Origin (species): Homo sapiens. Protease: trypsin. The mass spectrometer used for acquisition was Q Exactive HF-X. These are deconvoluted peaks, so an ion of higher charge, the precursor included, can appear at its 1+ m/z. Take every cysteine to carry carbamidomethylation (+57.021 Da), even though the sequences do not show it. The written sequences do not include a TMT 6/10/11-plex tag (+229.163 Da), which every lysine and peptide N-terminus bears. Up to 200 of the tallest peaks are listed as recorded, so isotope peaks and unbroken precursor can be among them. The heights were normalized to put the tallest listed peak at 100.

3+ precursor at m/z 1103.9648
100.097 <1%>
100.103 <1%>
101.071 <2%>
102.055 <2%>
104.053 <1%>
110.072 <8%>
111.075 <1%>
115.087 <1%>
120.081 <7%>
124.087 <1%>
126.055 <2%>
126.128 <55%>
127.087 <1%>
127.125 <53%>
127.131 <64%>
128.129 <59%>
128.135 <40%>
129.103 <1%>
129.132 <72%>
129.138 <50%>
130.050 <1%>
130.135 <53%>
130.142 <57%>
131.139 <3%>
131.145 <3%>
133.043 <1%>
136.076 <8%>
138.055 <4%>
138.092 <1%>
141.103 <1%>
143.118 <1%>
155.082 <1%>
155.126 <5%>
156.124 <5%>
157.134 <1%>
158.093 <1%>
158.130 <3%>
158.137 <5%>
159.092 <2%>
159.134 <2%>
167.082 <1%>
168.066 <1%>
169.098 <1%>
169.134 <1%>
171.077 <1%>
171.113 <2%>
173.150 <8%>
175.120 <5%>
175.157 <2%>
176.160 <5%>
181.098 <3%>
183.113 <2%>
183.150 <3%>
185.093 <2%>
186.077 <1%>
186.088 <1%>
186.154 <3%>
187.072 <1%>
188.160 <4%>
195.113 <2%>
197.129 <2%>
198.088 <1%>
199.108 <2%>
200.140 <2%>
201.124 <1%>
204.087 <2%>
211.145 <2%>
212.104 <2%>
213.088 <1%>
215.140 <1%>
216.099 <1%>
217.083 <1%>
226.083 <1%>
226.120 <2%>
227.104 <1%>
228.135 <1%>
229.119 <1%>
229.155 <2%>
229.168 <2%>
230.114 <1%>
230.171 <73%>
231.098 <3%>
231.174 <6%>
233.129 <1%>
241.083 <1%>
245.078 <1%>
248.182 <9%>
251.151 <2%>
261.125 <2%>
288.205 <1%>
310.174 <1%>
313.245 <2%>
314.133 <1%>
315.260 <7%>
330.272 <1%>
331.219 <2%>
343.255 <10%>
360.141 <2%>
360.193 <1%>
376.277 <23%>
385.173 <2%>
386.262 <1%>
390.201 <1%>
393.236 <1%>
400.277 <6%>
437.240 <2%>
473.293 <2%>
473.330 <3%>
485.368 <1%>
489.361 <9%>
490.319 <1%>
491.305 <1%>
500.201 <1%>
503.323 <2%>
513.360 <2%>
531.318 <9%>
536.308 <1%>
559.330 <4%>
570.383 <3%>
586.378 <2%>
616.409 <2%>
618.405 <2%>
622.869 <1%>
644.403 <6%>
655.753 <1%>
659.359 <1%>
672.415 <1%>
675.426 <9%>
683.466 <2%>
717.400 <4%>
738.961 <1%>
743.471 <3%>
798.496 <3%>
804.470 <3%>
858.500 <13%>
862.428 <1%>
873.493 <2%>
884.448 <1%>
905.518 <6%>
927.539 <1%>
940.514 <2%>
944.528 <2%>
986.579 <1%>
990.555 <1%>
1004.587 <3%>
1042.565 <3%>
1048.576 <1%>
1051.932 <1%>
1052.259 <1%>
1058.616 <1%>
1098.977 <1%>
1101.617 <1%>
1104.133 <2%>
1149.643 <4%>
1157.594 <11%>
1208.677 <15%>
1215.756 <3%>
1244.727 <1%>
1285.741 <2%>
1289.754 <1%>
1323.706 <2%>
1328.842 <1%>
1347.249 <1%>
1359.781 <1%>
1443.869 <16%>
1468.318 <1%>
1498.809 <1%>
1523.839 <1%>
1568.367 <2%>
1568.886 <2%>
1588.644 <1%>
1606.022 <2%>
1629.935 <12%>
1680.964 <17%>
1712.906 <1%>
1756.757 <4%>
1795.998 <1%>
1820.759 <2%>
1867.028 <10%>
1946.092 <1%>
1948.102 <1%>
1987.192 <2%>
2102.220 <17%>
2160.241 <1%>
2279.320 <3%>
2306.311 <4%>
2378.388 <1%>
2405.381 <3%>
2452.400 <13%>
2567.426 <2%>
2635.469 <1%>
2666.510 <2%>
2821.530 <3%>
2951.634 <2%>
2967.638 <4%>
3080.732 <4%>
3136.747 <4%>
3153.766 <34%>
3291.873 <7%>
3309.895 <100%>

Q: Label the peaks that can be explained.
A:
y1 +K 376.28
y2 +L 489.36
y3 +E 618.41
y4 +G 675.43
y5 +E 804.47
y6 +T 905.52
y7 +V 1004.59
y9 +GF 1208.68
y10 +D 1323.71
y11 +K 1680.96
y12 +D 1796.00
y13 +A 1867.03
y16 +KID 2452.40
y17 +D 2567.43
y18 +V 2666.51
y21 +GMI 2967.64
b1 +L 343.26
b2 +G 400.28
b3 +M 531.32
b4 +I 644.40
b5 +V 743.47
b6 +D 858.50
b7 +K 1215.76
b8 +I 1328.84
b9 +D 1443.87
b11 +AD 1629.94
b12 +K 1987.19
b13 +D 2102.22
b15 +GF 2306.31
b16 +V 2405.38
b18 +TE 2635.47
b20 +GE 2821.53
y7-H2O 986.58
a1 315.26
a3 503.32
a4 616.41
p 3309.90
internal-DKI 586.38
internal-DADK 659.36
immonium E 102.06
immonium M 104.05
immonium F 120.08
intact tag 230.17
tag reporter 126.13
tag reporter 127.13
tag reporter 127.13
tag reporter 128.13
tag reporter 128.14
tag reporter 129.13
tag reporter 129.14
tag reporter 130.14
tag reporter 130.14
tag reporter 131.14
tag reporter 131.15
intact tag iso1 231.17

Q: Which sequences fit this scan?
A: LGMIVDKIDADKDGFVTEGELK
Estimated confidence: 99%
Competing matches: nothing close